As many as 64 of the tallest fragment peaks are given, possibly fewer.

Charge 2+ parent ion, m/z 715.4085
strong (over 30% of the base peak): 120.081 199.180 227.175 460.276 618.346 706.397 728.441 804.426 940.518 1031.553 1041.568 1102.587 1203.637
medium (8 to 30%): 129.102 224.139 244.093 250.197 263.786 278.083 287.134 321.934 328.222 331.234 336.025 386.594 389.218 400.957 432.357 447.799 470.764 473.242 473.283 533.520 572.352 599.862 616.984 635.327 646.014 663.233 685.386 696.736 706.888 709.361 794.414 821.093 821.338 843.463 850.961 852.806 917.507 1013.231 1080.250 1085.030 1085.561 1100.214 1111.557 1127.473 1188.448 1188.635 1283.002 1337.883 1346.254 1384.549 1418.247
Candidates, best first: {"ILTANLWSAELAK": "99%"}
Theoretical neutral mass: 1428.7977 Da | Backbone bonds with an ion: 8 of 12 | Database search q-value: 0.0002 | Precursor neutral mass: 1428.802 Da | Residues the ladder does not order: S8-A9, L11-K13
Fragment matches: y1-H2O 129.102, a2 199.180, b2 227.175, internal-TAN 287.134, b3 328.222, y3 331.234, y4 460.276, y6 618.346, precursor-H2O^2+ 706.397, precursor-NH3^2+ 706.888, y7 804.426, y8 917.507, y9 1031.553, y10-NH3 1085.561, y10 1102.587, y11 1203.637

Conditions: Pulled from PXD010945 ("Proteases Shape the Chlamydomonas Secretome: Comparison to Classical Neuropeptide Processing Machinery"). The sample originates from Chlamydomonas reinhardtii. The sample: material: soluble secretome of mating gametes; extract: SDS-PAGE gel slice, tryptic digest. Digestion of the proteins employed trypsin. The spectra were recorded on Orbitrap Fusion.